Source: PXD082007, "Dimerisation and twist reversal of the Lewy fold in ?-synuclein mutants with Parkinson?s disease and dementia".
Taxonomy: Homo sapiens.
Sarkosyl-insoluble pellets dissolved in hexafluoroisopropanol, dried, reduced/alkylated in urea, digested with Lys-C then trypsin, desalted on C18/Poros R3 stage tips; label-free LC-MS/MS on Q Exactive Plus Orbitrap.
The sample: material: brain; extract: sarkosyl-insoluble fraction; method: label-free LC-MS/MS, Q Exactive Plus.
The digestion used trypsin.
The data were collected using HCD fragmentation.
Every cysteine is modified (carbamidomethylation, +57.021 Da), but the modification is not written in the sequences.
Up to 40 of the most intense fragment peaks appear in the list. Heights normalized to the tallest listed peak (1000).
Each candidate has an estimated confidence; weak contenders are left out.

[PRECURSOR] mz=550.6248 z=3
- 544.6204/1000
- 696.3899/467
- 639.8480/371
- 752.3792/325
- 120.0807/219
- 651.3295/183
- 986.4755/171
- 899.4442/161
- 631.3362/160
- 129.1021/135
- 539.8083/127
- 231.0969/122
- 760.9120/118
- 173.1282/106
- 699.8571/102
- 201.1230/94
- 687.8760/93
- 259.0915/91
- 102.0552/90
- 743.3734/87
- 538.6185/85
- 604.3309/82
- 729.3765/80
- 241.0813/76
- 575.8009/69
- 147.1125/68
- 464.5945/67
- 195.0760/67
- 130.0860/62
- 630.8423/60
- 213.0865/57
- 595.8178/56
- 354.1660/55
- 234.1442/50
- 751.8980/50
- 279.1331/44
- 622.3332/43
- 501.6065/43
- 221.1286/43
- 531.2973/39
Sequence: EEIAEYRRQLQSK
Chance of being right: 99%
PTMs: none | Theoretical neutral mass: 1648.8533 Da | Error: -0.4 ppm | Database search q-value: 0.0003 | From protein: Neurofilament medium polypeptide (NEFM, P07197) | Protein positions: 315-327 | Organism: Homo sapiens | Order taken from the database: Y6-Q11
Fragment matches:
y_1: 147.1125
y_2: 234.1442
y_8++: 539.8083
y_9++: 604.3309
y_10++: 639.8480
y_11++: 696.3899
y_11+++: 464.5945
y_12++: 760.9120
b_2: 259.0915
b_12++: 752.3792
y_1-H2O: 129.1021
y_1-NH3: 130.0860
y_8-NH3++: 531.2973
y_9-NH3++: 595.8178
y_10-H2O++: 630.8423
y_10-NH3++: 631.3362
y_11-NH3++: 687.8760
b_2-H2O: 241.0813
b_3-H2O: 354.1660
b_11-H2O++: 699.8571
b_12-H2O++: 743.3734
a_1: 102.0552
a_2: 231.0969
parent-H2O+++: 544.6204